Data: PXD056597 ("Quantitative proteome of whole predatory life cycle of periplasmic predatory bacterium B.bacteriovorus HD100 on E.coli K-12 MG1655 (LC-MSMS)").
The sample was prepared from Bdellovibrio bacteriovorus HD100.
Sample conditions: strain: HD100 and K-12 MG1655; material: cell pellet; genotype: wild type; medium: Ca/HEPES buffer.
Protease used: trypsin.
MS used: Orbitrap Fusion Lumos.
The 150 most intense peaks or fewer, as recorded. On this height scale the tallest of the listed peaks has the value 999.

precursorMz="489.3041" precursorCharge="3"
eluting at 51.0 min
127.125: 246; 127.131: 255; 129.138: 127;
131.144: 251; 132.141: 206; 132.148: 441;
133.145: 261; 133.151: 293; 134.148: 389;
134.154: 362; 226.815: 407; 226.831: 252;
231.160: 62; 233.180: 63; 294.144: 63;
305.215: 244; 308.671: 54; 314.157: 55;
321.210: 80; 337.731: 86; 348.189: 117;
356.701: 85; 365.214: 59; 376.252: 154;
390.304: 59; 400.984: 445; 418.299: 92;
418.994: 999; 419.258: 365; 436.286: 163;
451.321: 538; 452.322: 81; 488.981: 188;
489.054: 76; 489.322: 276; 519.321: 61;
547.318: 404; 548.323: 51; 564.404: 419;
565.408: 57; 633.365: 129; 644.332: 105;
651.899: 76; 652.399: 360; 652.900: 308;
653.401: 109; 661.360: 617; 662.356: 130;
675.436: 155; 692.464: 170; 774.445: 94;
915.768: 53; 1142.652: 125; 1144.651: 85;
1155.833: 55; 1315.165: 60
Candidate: [TMTpro]-NQNIQLK[TMTpro] - 0.99
Theoretical neutral mass: 1464.8910 Da | Error: -0.3 ppm | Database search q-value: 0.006 | Protein: Metallo-beta-lactamase superfamily protein (Bd1301, Q6MNF6) | Position in protein: 225-231 | Protein's organism: Bdellovibrio bacteriovorus | Observed mass: 1464.890 Da
Fragment annotation:
reporter	127.125
reporter	127.131
reporter	129.138
reporter	131.144
reporter	132.141
reporter	132.148
reporter	133.145
reporter	133.151
reporter	134.148
reporter	134.154
tag ion	305.215
b1	419.258
y1	451.321
y1 iso1	452.322
a2	519.321
b2	547.318
b2 iso1	548.323
y2	564.404
y2 iso1	565.408
a3	633.365
b3-NH3	644.332
b3	661.360
y3-NH3	675.436
y3	692.464
b4	774.445